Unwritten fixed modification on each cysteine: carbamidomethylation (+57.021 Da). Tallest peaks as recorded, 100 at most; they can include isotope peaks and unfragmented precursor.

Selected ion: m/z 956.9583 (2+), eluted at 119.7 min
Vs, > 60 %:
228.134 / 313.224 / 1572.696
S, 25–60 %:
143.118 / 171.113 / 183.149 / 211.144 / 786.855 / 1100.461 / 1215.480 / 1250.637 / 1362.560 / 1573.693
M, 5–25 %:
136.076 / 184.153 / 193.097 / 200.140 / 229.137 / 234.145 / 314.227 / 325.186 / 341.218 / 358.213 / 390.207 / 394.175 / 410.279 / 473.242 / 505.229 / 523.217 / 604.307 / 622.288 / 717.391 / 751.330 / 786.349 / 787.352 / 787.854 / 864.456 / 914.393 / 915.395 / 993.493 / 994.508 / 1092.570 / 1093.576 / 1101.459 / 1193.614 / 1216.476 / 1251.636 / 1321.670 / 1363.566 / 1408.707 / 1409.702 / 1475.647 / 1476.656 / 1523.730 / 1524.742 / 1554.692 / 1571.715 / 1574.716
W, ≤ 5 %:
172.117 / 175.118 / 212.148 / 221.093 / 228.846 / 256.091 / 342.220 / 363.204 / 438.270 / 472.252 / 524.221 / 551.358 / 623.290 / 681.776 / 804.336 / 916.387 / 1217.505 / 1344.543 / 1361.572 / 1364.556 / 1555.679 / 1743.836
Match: IGGIPLFN(+0.98)GEYEVECSK (fairly confident, 90%)
Elemental formula: C85H129N19O29S
Precursor error: +5.0 ppm
Intensity explained: 76%
Bonds covered: 13 of 16
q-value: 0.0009
From protein: Aspartic protease 3 (asp-3, P55956)
Protein positions: 299-315
Organism: Caenorhabditis elegans
Fragment matches:
mz,ion
234.145,y2
394.175,y3
523.217,y4
622.288,y5
751.330,y6
914.393,y7
1100.461,y9
1215.480,y10
1362.560,y11
681.776,y11²⁺
1475.647,y12
1572.696,y13
786.855,y13²⁺
171.113,b2
228.134,b3
341.218,b4
438.270,b5
551.358,b6
1344.543,y11-H2O
1554.692,y13-H2O
143.118,a2
200.140,a3
313.224,a4
410.279,a5
183.149,internal IP-CO
211.144,internal IP
325.186,internal GGIP
358.213,internal PLF
473.242,internal PLFN(+0.98)
136.076,immonium Y
172.117,b2 M+1
184.153,internal IP-CO M+1
212.148,internal IP M+1
229.137,b3 M+1
314.227,a4 M+1
524.221,y4 M+1
623.290,y5 M+1
787.352,y13²⁺ M+1
787.854,y13²⁺ M+2
915.395,y7 M+1
1101.459,y9 M+1
1216.476,y10 M+1
1363.566,y11 M+1
1476.656,y12 M+1
1573.693,y13 M+1

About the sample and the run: The sample under study is from Caenorhabditis elegans. Recorded for this sample: material: whole animals, neuronal proteins labelled by TurboID; genotype: pkc-1(nj3) loss of function; pan-neuronal TurboID; time: young adult; extract: streptavidin-enriched proteins, total peptides. Digestion protease: trypsin. Fragmentation was carried out by HCD, with Q Exactive HF as the instrument.